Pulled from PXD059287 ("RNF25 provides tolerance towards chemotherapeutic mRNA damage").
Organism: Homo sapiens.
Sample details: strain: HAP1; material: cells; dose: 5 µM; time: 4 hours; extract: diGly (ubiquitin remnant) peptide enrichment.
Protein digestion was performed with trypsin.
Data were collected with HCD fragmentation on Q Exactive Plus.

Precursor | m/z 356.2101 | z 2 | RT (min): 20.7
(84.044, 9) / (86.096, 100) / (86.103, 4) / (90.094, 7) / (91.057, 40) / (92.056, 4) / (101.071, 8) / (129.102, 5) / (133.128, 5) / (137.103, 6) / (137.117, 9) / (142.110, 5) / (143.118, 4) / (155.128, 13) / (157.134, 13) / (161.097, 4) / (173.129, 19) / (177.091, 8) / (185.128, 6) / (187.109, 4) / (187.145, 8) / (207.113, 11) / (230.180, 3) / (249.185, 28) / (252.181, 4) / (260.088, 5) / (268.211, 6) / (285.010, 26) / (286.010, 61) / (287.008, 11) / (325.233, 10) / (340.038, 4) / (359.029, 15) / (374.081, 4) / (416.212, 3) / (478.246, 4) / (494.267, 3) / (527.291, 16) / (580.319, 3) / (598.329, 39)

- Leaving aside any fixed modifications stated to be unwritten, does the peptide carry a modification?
  Yes: a heavy SILAC label on K7.

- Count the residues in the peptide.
  Residues: 7.

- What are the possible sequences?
  IASDGLK[Label:13C(6)15N(2)]
Match confidence: 0.99
Runners-up: none close

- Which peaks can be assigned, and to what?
  86.096 immonium L/I, 137.117 y1-H2O, 155.128 y1, 157.134 a2, 185.128 b2, 260.088 internal SDG, 268.211 y2, 325.233 y3, 527.291 y5, 580.319 y6-H2O, 598.329 y6

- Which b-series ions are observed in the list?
  b2.

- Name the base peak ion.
  Peak m/z 86.096 -> immonium L/I: the immonium ion of leucine or isoleucine.

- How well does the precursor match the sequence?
  The m/z calculates to 356.2100, so the error is +0.3 ppm.